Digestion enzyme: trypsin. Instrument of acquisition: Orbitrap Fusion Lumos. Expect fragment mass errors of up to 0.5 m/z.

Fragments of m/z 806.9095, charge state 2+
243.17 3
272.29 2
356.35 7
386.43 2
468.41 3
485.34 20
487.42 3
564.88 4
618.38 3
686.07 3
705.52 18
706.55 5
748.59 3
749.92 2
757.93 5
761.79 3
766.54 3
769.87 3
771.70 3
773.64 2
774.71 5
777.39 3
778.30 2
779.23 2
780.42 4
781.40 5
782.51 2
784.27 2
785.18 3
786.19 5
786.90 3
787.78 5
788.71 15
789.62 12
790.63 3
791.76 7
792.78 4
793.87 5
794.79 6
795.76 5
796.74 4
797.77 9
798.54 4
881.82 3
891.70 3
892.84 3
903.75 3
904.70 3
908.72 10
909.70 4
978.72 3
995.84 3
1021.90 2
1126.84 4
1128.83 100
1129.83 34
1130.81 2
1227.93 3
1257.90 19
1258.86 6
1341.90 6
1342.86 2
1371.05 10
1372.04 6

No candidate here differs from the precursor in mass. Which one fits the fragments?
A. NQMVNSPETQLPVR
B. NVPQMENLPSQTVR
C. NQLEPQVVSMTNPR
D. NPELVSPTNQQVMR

Answer: C
The counts of b and y ions that match are 6 for A, 1 for B, 20 for C and 2 for D.

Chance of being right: 0.99
Annotation:
272.29 → y2
356.35 → b3
386.43 → y3
468.41 → b4-NH3
485.34 → b4
487.42 → y4
618.38 → y5
686.07 → y12(2+)
705.52 → y6
706.55 → y6 iso1
797.77 → p-H2O(2+)
891.70 → b8-NH3
903.75 → y8
908.72 → b8
909.70 → b8 iso1
978.72 → b9-NH3
995.84 → b9
1126.84 → b10
1128.83 → y10
1129.83 → y10 iso1
1227.93 → b11
1257.90 → y11
1258.86 → y11 iso1
1341.90 → b12
1342.86 → b12 iso1
1371.05 → y12
1372.04 → y12 iso1